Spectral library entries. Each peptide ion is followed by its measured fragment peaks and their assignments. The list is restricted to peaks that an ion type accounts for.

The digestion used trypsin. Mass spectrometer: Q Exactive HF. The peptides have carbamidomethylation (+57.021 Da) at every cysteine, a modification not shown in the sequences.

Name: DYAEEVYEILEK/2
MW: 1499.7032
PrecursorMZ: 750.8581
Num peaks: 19
129.102 32 y1-H2O
130.086 7 y1-NH3
136.075 64 imm(Y)
147.112 31 y1
173.092 6 internal-AE-CO
201.086 11 internal-AE
243.133 12 internal-EI
251.102 100 a2
258.145 8 y2-H2O
259.089 8 internal-EE
276.157 8 y2
279.096 51 b2
293.113 9 internal-YE
330.129 7 internal-AEE
350.135 12 b3
502.325 21 y4
794.426 10 y6
1022.535 11 y8
1222.608 10 y10
Estimated probability: 99%